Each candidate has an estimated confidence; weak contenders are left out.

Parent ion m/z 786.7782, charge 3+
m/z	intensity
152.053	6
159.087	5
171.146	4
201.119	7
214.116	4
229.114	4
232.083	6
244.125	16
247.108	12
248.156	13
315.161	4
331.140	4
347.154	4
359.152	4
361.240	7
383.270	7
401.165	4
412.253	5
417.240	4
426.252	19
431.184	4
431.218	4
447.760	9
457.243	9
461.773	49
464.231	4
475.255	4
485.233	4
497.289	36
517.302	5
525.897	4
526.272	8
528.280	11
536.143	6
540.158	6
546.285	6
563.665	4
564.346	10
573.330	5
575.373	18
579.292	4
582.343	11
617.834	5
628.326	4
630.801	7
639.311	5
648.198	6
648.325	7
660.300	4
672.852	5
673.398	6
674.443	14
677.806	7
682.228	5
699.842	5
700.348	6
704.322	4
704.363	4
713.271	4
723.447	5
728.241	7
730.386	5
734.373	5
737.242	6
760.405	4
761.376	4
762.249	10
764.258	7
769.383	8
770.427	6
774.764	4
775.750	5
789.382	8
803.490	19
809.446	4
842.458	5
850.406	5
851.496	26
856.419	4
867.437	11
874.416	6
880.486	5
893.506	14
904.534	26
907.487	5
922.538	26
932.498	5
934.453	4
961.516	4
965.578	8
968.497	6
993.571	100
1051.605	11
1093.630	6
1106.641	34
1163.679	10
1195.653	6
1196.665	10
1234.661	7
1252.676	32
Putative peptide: LIRPLEEAALGSGFTEVITITK - very high, 99%
Mods: none | Elemental formula: C107H180N26O33 | Calculated mass: 2357.3206 Da | Precursor mass error: -3.3 ppm | Matched intensity: 53% | Bonds covered: 13 of 21 | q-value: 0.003 | Organism: Pseudomonas phage | Observed mass: 2357.313 Da
Ions assigned: 248.156 is y2, 361.240 is y3, 383.270 is b3, 401.165 is int(EEAA), 417.240 is b7-H2O++, 426.252 is b7++, 461.773 is b8++, 497.289 is b9++, 517.302 is y9-H2O++, 573.330 is b11-H2O++, 575.373 is y5, 582.343 is b11++, 617.834 is y12-H2O++, 674.443 is y6, 803.490 is y7, 851.496 is b7, 904.534 is y8, 922.538 is b8, 965.578 is a9, 993.571 is b9, 1051.605 is y9, 1106.641 is b10, 1163.679 is b11, 1195.653 is y11, 1234.661 is y12-H2O, 1252.676 is y12

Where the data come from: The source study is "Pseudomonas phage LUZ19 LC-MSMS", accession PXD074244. The origin of the sample is Pseudomonas phage LUZ19. Digestion of the proteins employed trypsin. Spectra from impact II.